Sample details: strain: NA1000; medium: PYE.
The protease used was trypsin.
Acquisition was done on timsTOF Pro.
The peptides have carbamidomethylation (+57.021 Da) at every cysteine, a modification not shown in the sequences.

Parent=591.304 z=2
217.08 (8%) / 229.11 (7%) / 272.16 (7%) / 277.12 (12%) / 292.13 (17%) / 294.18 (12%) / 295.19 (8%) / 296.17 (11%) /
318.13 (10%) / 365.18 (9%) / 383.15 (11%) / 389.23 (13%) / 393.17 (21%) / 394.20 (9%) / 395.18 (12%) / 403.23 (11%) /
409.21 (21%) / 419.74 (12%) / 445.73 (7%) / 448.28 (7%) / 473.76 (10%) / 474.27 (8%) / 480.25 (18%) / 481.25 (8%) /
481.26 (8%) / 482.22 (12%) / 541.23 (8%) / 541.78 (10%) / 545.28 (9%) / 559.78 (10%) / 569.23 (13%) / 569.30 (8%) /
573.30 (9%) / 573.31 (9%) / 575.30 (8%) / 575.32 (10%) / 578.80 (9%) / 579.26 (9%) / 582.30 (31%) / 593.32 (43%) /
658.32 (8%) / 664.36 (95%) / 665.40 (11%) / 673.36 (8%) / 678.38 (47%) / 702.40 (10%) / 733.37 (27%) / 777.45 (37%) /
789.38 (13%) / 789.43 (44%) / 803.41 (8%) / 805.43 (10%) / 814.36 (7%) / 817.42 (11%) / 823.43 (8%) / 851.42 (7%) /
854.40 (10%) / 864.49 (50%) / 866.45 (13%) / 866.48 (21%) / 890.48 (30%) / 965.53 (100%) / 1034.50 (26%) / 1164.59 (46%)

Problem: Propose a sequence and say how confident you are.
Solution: SETSLALADFK (prob. 0.99)

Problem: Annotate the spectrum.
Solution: 217.08 b2, 272.16 internal SLA, 294.18 y2, 318.13 b3, 389.23 y7++, 409.21 y3, 474.27 y9-H2O++, 480.25 y4, 575.32 y5-H2O, 582.30 precursor-H2O++, 593.32 y5, 664.36 y6, 777.45 y7, 864.49 y8, 965.53 y9

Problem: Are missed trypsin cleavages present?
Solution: There are none.

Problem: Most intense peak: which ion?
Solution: m/z 965.53 is identified as y9, representing the last 9 residues (TSLALADFK), charge 1+.